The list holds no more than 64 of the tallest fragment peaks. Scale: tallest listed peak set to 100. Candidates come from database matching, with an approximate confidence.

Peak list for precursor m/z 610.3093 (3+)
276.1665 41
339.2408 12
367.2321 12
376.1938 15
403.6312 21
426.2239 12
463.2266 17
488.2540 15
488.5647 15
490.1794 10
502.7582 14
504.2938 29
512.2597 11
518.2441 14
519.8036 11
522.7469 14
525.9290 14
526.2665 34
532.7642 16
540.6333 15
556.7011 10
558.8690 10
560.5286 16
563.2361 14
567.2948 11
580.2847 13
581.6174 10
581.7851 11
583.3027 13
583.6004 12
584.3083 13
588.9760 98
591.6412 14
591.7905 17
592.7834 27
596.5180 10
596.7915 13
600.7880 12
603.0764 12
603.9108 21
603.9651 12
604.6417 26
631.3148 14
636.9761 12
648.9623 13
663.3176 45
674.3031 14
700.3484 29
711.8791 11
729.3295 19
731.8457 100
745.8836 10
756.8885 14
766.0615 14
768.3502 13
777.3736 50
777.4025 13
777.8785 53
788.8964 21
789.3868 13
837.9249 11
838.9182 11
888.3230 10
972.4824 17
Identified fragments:
276.1665,y2 +TR
376.1938,y6(2+)
663.3176,y11(2+)
731.8457,y12(2+) +H
525.9290,y13(3+) +I
837.9249,y14(2+) +V
367.2321,b4
504.2938,b5 +H
777.3736,b14(2+)
631.3148,y11-CH4SO(2+)
339.2408,a4
588.9760,precursor-CH4SO(3+)
604.6417,precursor-NH3(3+)
777.8785,b14(2+) M+1
Plausible peptides:
1) GPVIHQEM[+15.9949]IGGFRDTR - leaning
Measured neutral mass: 1827.906 Da

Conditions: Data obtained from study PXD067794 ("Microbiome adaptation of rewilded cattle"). This one is from Bos taurus. Experimental condition: material: feces; setting: rewilded free-ranging herd, forest and coastal foraging; extract: microbial cell protein, in-gel tryptic digest. Enzymatic digestion was performed using trypsin. Data acquired on timsTOF Pro.